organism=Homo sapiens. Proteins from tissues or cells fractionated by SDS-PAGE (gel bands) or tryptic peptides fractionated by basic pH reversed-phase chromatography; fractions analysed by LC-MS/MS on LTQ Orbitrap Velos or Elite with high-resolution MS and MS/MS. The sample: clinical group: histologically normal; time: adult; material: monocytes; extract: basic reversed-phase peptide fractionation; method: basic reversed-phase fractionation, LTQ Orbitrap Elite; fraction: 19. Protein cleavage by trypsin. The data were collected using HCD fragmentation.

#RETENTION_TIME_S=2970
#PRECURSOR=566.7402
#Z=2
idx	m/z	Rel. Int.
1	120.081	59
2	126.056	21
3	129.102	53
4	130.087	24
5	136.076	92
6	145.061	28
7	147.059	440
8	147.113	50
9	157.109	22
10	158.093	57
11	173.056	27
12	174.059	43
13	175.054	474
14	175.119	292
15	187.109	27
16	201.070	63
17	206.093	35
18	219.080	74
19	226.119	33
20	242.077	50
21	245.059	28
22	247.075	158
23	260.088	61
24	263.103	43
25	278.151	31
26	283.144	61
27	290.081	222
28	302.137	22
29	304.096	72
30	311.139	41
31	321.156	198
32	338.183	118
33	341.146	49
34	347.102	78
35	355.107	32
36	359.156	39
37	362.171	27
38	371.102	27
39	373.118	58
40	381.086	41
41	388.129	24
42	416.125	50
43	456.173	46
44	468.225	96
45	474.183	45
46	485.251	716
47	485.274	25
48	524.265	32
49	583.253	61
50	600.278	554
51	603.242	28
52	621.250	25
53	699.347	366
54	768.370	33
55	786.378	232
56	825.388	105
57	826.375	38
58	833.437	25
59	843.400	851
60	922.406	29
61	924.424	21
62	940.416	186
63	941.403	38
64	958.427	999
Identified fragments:
175.119 → y1
338.183 → y2
485.251 → y3
600.278 → y4
699.347 → y5
786.378 → y6
843.400 → y7
958.427 → y8
175.054 → b1
290.081 → b2
347.102 → b3
157.109 → y1-H2O
158.093 → y1-NH3
321.156 → y2-NH3
468.225 → y3-NH3
583.253 → y4-NH3
768.370 → y6-H2O
825.388 → y7-H2O
826.375 → y7-NH3
940.416 → y8-H2O
941.403 → y8-NH3
416.125 → b4-H2O
147.059 → a1
145.061 → internal-GS
173.056 → internal-DG
187.109 → internal-SV
242.077 → internal-DGS-H2O
260.088 → internal-DGS
263.103 → internal-DF
283.144 → internal-FY-CO
302.137 → internal-SVD
311.139 → internal-FY
359.156 → internal-DGSV
362.171 → internal-VDF
120.081 → imm(F)
136.076 → imm(Y)
Potential peptides:
  (carb)-MDGSVDFYR (prob. 99%)
Modified residues: carbamylation on the N-terminus
Formula: C48H69N13O17S
Monoisotopic mass: 1131.4655 Da
Explained intensity: 85%
Neutral mass: 1131.466 Da
Residues whose order the peaks leave open: none